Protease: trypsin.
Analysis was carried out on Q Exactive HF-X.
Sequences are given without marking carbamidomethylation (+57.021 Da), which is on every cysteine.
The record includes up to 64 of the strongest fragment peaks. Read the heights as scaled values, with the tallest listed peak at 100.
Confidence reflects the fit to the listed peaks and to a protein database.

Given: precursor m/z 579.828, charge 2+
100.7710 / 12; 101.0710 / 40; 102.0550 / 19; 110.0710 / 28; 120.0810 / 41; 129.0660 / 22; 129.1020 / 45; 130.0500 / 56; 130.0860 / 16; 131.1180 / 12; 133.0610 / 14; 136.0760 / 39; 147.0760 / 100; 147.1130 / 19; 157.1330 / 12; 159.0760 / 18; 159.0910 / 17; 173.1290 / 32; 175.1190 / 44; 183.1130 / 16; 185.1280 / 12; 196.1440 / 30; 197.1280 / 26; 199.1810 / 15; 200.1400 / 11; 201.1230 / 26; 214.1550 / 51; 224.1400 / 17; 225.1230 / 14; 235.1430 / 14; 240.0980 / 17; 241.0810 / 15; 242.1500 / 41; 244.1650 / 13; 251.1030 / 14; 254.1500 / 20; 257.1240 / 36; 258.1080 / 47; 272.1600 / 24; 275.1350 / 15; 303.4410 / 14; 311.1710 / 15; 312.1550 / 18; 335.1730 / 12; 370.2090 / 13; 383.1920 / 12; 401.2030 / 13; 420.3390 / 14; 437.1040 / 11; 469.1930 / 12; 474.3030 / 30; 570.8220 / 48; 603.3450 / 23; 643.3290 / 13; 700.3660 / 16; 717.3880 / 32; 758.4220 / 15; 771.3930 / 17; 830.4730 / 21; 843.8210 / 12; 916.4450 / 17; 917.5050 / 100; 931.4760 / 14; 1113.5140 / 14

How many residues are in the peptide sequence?
Residues: 10.

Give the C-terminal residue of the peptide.
Residue: arginine (R).

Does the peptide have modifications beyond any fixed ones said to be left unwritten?
No, there is none to report.

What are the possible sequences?
QLSLNESVLR
Confidence: very strong, 99%

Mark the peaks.
101.0710 a(1); 102.0550 imm. E; 175.1190 y(1); 214.1550 a(2); 224.1400 b(2)-H2O; 225.1230 b(2)-NH3; 242.1500 b(2); 311.1710 b(3)-H2O; 312.1550 b(3)-NH3; 474.3030 y(4); 570.8220 prec-H2O^2+; 603.3450 y(5); 700.3660 y(6)-NH3; 717.3880 y(6); 830.4730 y(7); 917.5050 y(8)

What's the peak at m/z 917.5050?
The signal at m/z 917.5050 corresponds to y(8), namely the last 8 residues (SLNESVLR), charge 1+.

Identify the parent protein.
Small ribosomal subunit protein bS6 (rpsF, P9WH31, Mycobacterium tuberculosis), residues 78 to 87.

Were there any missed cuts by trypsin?
None present.